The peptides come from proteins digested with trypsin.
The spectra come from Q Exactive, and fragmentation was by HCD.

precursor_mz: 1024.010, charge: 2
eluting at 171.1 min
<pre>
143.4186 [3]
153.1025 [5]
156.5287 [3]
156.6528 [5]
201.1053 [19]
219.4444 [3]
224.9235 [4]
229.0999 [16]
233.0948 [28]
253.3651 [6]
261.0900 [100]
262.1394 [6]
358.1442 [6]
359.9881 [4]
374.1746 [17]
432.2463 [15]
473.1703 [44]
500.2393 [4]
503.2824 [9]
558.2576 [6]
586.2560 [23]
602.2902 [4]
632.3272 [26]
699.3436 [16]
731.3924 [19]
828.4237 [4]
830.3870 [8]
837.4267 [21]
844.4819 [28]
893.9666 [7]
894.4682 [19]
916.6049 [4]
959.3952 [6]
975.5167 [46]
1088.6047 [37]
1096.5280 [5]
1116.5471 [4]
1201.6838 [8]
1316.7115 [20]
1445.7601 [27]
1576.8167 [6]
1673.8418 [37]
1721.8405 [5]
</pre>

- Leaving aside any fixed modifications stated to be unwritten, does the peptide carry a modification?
  No.

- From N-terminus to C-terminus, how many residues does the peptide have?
  It has 18 residues.

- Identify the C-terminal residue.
  K = lysine.

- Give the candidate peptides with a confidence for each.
  MELPMEDILMLVEAGIDK
How sure: 0.99

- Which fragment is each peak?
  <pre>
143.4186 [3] none
153.1025 [5] none
156.5287 [3] none
156.6528 [5] none
201.1053 [19] internal PM-CO
219.4444 [3] none
224.9235 [4] none
229.0999 [16] internal PM
233.0948 [28] a2
253.3651 [6] none
261.0900 [100] b2
262.1394 [6] y2
358.1442 [6] internal PME
359.9881 [4] none
374.1746 [17] b3
432.2463 [15] y4
473.1703 [44] internal PMED
500.2393 [4] none
503.2824 [9] y5
558.2576 [6] none
586.2560 [23] internal PMEDI
602.2902 [4] none
632.3272 [26] y6
699.3436 [16] none
731.3924 [19] y7
828.4237 [4] y15-H2O(2+)
830.3870 [8] none
837.4267 [21] y15(2+)
844.4819 [28] y8
893.9666 [7] y16(2+)
894.4682 [19] none
916.6049 [4] none
959.3952 [6] none
975.5167 [46] y9
1088.6047 [37] y10
1096.5280 [5] none
1116.5471 [4] none
1201.6838 [8] y11
1316.7115 [20] y12
1445.7601 [27] y13
1576.8167 [6] none
1673.8418 [37] y15
1721.8405 [5] none
</pre>